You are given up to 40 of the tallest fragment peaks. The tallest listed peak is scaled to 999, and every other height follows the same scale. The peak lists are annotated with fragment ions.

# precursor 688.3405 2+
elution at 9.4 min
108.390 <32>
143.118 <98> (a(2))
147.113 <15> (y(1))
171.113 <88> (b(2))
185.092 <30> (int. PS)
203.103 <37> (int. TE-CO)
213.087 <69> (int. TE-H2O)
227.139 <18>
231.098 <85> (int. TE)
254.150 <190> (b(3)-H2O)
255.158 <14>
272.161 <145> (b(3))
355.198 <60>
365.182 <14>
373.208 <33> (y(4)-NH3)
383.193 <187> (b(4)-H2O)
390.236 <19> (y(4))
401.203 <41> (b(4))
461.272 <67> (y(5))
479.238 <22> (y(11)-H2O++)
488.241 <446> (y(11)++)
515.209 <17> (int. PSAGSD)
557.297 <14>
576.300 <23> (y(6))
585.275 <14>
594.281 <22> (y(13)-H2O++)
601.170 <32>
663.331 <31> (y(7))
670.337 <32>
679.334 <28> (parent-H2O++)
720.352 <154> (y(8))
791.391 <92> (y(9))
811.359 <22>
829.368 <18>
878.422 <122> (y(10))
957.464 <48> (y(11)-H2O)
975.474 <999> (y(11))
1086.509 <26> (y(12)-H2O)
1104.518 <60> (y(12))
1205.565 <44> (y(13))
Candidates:
1) GLTEPSAGSDAGSVK (secure, 99%)
Modifications: none; Elemental formula: C56H94N16O24; Calculated monoisotopic mass: 1374.6627 Da; Mass error: +2.7 ppm; Matched intensity: 92%; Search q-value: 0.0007; Stretches of unproven order: G1-L2, G12-V14

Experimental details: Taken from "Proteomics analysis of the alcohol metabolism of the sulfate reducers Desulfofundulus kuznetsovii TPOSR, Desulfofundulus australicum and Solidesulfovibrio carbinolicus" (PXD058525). Sample conditions: organism: Desulfofundulus kuznetsovii; strain: TPOSR; material: cells; genotype: wild type; treatment: electron donor: butanol; dose: 5 mM; medium: sulfate basal medium with cobalt and vitamin B12; time: mid-exponential phase; setting: 55 °C. The digest was prepared with trypsin. These are HCD spectra acquired on Orbitrap Exploris 480.